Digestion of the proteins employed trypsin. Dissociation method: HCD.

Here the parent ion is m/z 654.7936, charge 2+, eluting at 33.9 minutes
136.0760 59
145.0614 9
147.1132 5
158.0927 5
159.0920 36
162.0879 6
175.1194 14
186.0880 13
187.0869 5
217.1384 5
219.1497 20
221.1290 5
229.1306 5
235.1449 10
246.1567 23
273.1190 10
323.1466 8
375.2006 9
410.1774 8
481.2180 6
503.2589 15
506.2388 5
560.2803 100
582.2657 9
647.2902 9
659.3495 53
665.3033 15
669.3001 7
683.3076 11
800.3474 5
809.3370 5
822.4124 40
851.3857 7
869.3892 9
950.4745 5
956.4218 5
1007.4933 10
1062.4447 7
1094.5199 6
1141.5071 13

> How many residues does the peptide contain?
A total of 10 residues.

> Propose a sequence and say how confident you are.
- VFDFMYMNNK (confidence 0.99)

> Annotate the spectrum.
136.0760 [immonium Y] | 147.1132 [y1] | 219.1497 [a2] | 229.1306 [b2-H2O] | 375.2006 [y3] | 506.2388 [y4] | 669.3001 [y5] | 800.3474 [y6] | 1062.4447 [y8]
Probable second peptide in the scan: NAHSATTWSGQYVGGAEAR, 3+, precursor 654.98. Ions: 175.1194 [y1] | 186.0880 [b2] | 246.1567 [y2] | 323.1466 [b3] | 410.1774 [b4] | 481.2180 [b5] | 503.2589 [y5] | 560.2803 [y6] | 582.2657 [b6] | 659.3495 [y7] | 822.4124 [y8] | 869.3892 [b8] | 950.4745 [y9] | 956.4218 [b9] | 1007.4933 [y10] | 1094.5199 [y11] | 1141.5071 [b11]